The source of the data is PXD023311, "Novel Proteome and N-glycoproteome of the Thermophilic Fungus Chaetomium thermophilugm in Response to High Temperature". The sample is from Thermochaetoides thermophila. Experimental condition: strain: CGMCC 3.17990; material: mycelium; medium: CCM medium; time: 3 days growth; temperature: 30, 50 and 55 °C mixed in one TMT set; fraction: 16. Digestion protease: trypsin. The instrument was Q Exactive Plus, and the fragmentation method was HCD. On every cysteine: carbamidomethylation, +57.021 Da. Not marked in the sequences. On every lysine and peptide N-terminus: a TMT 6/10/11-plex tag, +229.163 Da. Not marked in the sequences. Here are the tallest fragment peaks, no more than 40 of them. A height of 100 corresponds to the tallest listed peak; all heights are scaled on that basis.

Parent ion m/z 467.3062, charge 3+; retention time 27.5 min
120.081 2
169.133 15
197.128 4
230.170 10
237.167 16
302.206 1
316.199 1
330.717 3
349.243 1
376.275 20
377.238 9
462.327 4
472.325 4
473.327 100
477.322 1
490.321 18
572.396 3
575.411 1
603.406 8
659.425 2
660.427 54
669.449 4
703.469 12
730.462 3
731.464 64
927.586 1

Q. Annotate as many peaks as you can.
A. 376.275 is y1 | 473.327 is y2 | 237.167 is y2^2 | 572.396 is y3 | 669.449 is y4 | 377.238 is b1 | 490.321 is b2 | 603.406 is b3 | 660.427 is b4 | 731.464 is b5 | 927.586 is b7 | 349.243 is a1 | 462.327 is a2 | 575.411 is a3 | 703.469 is a5 | 169.133 is int. PV-CO | 197.128 is int. PV | 120.081 is immonium F | 230.170 is tag ion

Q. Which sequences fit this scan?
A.
  FIIGAPVPK, 0.99

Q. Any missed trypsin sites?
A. There are none.

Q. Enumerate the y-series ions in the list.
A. y1, y2, y3 and y4.

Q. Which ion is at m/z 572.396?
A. Peak m/z 572.396 -> y3: the last 3 residues (VPK), charge 1+.

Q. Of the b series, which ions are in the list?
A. b1, b2, b3, b4, b5 and b7.